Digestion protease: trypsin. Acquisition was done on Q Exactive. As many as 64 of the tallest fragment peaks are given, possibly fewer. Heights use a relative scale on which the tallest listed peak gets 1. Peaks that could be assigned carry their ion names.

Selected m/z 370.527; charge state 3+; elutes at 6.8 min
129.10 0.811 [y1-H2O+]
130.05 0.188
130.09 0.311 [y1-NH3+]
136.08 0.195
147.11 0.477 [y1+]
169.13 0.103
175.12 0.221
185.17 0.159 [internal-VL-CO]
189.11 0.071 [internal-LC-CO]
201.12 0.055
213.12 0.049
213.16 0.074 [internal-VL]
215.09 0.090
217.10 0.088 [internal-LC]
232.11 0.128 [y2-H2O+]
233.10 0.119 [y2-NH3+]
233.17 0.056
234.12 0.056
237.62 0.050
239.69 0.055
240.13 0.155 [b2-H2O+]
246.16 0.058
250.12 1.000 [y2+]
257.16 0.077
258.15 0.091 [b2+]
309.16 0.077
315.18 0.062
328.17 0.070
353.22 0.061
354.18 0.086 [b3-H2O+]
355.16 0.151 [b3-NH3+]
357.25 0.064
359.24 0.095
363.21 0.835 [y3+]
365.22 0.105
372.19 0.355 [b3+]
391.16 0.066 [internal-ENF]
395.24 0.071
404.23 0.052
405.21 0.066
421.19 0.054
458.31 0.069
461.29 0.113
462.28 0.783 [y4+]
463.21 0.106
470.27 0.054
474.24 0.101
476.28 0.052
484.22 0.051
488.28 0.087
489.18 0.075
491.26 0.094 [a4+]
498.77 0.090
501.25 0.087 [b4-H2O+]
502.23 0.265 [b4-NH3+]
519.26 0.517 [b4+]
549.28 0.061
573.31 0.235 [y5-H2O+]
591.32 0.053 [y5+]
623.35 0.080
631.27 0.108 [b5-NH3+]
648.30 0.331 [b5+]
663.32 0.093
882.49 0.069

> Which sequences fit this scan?
KENFEVLCK (confident)

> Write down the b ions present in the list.
b2, b3, b4 and b5.

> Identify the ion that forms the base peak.
The ion at m/z 250.12 is y2+, corresponding to the last 2 residues (CK), charge 1+.